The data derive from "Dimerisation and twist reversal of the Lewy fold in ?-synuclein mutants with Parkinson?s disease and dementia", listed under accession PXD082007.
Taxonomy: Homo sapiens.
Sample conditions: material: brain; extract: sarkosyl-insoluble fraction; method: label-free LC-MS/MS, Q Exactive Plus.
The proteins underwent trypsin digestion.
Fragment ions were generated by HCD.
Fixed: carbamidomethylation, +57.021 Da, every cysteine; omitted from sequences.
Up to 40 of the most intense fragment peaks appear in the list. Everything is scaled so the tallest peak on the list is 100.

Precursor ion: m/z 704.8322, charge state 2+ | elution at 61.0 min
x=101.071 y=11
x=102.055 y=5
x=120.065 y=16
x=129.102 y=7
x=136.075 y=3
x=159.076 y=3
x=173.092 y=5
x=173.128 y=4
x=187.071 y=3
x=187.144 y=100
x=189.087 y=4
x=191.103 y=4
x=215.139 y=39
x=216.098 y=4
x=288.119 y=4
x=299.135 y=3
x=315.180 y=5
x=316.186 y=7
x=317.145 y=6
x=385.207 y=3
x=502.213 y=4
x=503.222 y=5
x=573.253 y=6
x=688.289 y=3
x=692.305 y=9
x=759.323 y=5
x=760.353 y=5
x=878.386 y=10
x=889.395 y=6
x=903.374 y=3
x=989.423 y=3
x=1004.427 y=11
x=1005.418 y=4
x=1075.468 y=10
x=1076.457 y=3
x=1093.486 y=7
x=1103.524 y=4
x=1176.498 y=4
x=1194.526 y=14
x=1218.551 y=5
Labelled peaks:
  120.07 y1+
  191.10 y2+
  692.31 y6+
  878.39 y7+
  1093.49 y9+
  1194.53 y10+
  215.14 b2+
  316.19 b3+
  1103.52 b9+
  1218.55 b10+
  102.06 y1-H2O+
  173.09 y2-H2O+
  288.12 y3-H2O+
  989.42 y8-NH3+
  1075.47 y9-H2O+
  1076.46 y9-NH3+
  1176.50 y10-H2O+
  385.21 b4-H2O+
  187.14 a2+
  159.08 int DA-CO
  187.07 int DA
  189.09 int TS
  216.10 int SQ
  299.14 int TSQ-H2O
  315.18 int WK
  317.15 int TSQ
  502.21 int KEED
  503.22 int TSQW
  101.07 immonium Q
Peptide call: TITSQWKEEDAT
Confidence: firm
Modified residues: none | Calculated monoisotopic mass: 1407.6518 Da | Error: -1.4 ppm | Intensity explained: 84% | Bond coverage: 7 of 11 | Measured neutral mass: 1407.650 Da | Termini: one end was not made by the enzyme | Residues whose order the peaks leave open: T1-I2, S4-Q5, K7-E9